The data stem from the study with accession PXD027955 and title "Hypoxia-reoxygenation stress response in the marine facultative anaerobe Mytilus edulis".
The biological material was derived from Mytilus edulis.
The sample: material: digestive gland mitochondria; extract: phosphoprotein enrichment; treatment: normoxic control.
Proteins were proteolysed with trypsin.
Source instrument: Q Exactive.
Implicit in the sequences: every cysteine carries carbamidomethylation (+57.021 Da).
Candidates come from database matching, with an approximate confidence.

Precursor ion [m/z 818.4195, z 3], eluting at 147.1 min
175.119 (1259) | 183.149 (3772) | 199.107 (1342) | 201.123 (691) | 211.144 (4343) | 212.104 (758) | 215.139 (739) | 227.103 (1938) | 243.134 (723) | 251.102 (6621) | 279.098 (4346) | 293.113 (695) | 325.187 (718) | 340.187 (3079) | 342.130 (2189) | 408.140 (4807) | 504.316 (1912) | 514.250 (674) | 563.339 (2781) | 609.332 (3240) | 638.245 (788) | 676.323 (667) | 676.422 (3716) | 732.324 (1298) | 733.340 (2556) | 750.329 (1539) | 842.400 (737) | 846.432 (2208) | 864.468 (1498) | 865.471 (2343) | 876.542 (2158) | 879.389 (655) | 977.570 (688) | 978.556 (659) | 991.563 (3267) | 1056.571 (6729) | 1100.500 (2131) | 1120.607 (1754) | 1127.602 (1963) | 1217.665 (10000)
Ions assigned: 563.339: y5, 676.422: y6, 876.542: y8, 991.563: y9, 1120.607: y10, 1217.665: y11, 609.332: y11 2+, 279.098: b2, 408.140: b3, 750.329: b6, 732.324: b6-H2O, 879.389: b7-H2O, 251.102: a2, 183.149: int PL-CO, 199.107: int EP-CO, 201.123: int SI, 211.144: int PL, 215.139: int LT, 227.103: int EP, 243.134: int EI, 293.113: int YE, 340.187: int PLE, 342.130: int PED
Ranked matches: {"DYEIQTFPLEPEDSILTTTLK": "highly likely"}
Precursor error: +4.3 ppm | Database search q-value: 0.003 | Order not shown by the fragments: D1-Y2, I4-T6, F7-E10, S14-I15, T17-K21